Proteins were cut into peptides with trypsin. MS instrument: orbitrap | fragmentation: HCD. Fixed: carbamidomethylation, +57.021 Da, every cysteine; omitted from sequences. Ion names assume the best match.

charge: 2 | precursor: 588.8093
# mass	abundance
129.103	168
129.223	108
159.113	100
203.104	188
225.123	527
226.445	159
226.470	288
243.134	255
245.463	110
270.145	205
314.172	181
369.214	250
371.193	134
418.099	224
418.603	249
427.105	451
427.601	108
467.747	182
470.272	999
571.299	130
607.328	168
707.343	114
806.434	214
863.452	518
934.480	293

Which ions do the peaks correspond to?
470.272 is y4; 607.328 is y5; 806.434 is y7; 863.452 is y8; 934.480 is y9; 467.747 is y9++; 243.134 is b2; 314.172 is b3; 371.193 is b4; 707.343 is b7; 225.123 is b2-H2O

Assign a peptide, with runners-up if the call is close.
[+42.0106]-TVAGQAHPPTR
Match probability: 99%

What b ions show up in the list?
b2, b3, b4 and b7.

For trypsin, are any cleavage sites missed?
Zero missed sites.

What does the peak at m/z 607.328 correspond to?
m/z 607.328: y5, the last 5 residues (HPPTR), charge 1+.

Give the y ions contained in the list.
y4, y5, y7, y8 and y9.